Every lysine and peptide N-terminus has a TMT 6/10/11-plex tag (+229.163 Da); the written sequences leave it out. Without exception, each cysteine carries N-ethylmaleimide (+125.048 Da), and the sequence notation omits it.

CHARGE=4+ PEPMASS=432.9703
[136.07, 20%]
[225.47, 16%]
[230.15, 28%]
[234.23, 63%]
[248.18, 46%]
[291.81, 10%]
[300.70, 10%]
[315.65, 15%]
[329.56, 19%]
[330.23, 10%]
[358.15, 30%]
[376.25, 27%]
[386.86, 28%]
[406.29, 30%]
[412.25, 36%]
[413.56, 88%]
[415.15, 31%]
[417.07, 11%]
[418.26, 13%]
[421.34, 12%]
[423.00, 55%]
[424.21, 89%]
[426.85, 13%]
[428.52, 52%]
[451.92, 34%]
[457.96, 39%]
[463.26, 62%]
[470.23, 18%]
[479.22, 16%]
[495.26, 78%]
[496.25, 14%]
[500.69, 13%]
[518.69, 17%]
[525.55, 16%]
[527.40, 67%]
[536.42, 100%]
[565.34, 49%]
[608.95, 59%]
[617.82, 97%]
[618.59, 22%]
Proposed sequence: QHYNCEHSK
Estimated probability: 0.99
Formula: C69[13C]8H115N19[15N]2O22S
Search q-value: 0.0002
Source protein: Serpin H1 (Serpinh1, P19324)
Residues: 151-159
Organism: Mus musculus
Assignments:
  136.07 imm(Y)
  248.18 b(2)^2
  300.70 y(3)^2
  329.56 b(3)^2
  376.25 y(1)
  386.86 b(4)^2
  412.25 y(7)^3
  423.00 b(7)^3
  428.52 p-H2O^4
  457.96 y(8)^3
  463.26 y(2)
  479.22 y(5)^2
  495.26 b(2)
  496.25 b(2) iso1
  500.69 b(5)^2
  536.42 y(6)^2
  565.34 b(6)^2
  617.82 y(7)^2

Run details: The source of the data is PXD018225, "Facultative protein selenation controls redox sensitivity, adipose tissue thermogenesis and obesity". The material is from Mus musculus. The digest was prepared with trypsin. Recorded with CID fragmentation (instrument: LTQ Orbitrap Velos). MS2 resolution: low (0.5 m/z tolerance).